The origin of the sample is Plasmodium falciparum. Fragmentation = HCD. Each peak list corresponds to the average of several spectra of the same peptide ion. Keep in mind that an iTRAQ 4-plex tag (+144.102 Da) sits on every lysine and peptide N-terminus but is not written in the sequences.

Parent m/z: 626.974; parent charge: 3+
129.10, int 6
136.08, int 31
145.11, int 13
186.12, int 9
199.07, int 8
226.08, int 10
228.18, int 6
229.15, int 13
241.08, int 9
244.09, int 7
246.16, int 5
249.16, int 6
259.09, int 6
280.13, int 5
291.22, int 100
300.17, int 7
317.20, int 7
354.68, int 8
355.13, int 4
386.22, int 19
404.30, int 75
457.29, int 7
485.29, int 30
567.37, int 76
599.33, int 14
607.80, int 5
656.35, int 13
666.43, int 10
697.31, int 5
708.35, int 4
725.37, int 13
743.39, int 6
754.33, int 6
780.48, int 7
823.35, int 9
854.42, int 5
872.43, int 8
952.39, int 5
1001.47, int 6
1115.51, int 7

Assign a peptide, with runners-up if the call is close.
TAS[Phospho]VNGSEENVYLK [very high]

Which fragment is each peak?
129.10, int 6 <?>
136.08, int 31 <immonium Y>
145.11, int 13 <intact tag>
186.12, int 9 <?>
199.07, int 8 <?>
226.08, int 10 <int(EN-H2O)>
228.18, int 6 <?>
229.15, int 13 <?>
241.08, int 9 <int(EE-H2O)>
244.09, int 7 <int(EN)>
246.16, int 5 <b1>
249.16, int 6 <?>
259.09, int 6 <int(EE)>
280.13, int 5 <?>
291.22, int 100 <y1>
300.17, int 7 <?>
317.20, int 7 <b2>
354.68, int 8 <?>
355.13, int 4 <?>
386.22, int 19 <b3-H3PO4>
404.30, int 75 <y2>
457.29, int 7 <?>
485.29, int 30 <b4-H3PO4>
567.37, int 76 <y3>
599.33, int 14 <b5-H3PO4>
607.80, int 5 <?>
656.35, int 13 <b6-H3PO4>
666.43, int 10 <y4>
697.31, int 5 <b5>
708.35, int 4 <?>
725.37, int 13 <?>
743.39, int 6 <b7-H3PO4>
754.33, int 6 <b6>
780.48, int 7 <y5>
823.35, int 9 <b7-H2O>
854.42, int 5 <?>
872.43, int 8 <b8-H3PO4>
952.39, int 5 <b8-H2O>
1001.47, int 6 <b9-H3PO4>
1115.51, int 7 <b10-H3PO4>

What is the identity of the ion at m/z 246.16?
m/z 246.16 is assigned as b1, that is, the first residue (T), charge 1+.